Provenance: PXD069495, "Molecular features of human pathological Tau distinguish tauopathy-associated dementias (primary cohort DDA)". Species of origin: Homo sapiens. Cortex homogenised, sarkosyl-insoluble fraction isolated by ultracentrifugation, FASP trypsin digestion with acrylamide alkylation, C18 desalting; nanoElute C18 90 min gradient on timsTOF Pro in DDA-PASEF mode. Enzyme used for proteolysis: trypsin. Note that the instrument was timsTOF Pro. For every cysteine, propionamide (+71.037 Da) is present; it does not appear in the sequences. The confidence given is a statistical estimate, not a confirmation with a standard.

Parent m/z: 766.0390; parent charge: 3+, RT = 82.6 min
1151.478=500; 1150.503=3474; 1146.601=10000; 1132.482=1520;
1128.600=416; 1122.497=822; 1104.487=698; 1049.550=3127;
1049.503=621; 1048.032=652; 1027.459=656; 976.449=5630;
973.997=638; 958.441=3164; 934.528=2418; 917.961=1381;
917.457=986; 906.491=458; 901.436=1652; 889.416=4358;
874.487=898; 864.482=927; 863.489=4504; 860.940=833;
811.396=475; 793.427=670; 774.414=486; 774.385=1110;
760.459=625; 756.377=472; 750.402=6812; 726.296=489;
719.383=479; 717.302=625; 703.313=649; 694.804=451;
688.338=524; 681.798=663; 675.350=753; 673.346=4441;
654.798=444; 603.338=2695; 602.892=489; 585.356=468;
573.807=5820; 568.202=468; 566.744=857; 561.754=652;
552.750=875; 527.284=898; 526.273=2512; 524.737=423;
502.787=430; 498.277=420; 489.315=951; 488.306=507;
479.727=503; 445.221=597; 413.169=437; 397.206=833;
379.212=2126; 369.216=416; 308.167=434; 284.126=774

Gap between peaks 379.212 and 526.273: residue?
That is a gap of 147.061, so it matches phenylalanine (F) (residue mass 147.068).

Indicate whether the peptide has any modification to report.
Yes (deamidation on N16).

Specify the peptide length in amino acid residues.
20 residues long.

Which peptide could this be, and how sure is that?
{"AAHVFFTDSCPDALFN(deam)ELVK": 0.98}

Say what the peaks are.
1146.601 -> y10, 750.402 -> y6, 573.807 -> y10++, 976.449 -> b9, 863.489 -> y7, 673.346 -> b6, 889.416 -> b8, 1150.503 -> b10, 958.441 -> b9-H2O, 1049.550 -> y9, 603.338 -> y5, 526.273 -> b5, 934.528 -> y8, 379.212 -> b4, 1132.482 -> b10-H2O, 774.385 -> b7, 566.744 -> b10-H2O++, 397.206 -> internal-PDAL, 1122.497 -> a10, 284.126 -> internal-PDA, 681.798 -> b12++, 717.302 -> b13++, 445.221 -> b8++, 488.306 -> y4, 479.727 -> b9-H2O++, 756.377 -> b7-H2O, 1128.600 -> y10-H2O